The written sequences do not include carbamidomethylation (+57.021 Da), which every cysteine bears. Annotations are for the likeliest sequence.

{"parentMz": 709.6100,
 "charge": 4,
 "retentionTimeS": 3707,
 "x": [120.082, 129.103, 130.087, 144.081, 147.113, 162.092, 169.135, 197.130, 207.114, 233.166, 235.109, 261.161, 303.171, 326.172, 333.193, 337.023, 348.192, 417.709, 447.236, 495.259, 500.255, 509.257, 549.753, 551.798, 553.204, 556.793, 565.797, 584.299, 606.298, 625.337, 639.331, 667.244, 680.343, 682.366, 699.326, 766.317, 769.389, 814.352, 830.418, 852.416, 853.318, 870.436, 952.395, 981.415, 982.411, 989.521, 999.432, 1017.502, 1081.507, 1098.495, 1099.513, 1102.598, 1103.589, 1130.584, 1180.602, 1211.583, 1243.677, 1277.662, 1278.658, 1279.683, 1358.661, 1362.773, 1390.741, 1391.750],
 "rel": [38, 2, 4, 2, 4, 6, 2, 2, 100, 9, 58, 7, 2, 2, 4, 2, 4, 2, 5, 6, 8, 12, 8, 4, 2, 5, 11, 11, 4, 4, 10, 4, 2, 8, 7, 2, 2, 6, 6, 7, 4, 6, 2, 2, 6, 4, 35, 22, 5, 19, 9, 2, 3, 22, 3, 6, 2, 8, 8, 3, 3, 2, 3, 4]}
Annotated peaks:
y1: 147.113
y2: 333.193
y3: 447.236
y4: 584.299
y5: 699.326
y6: 814.352
y8: 999.432
y9: 1098.495
y9²⁺: 549.753
y10: 1211.583
y10²⁺: 606.298
y11: 1358.661
b2: 235.109
b3: 348.192
y1-H2O: 129.103
y1-NH3: 130.087
y8-H2O: 981.415
y8-NH3: 982.411
a2: 207.114
int PV-CO: 169.135
int PV: 197.130
int FI-CO: 233.166
int FI: 261.161
int PVE: 326.172
F immonium: 120.082
Suggested sequence: SFIPVERAESTFLFLVGQDDHNWK, confident
Calculated monoisotopic mass: 2834.4028 Da
Mass error: +2.9 ppm
Bonds covered: 12 of 23
Observed mass: 2834.411 Da
Order taken from the database: S1-F2, P4-L13, G17-Q18

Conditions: Species sampled: Homo sapiens. The digesting enzyme was trypsin. The experiment used HCD for fragmentation.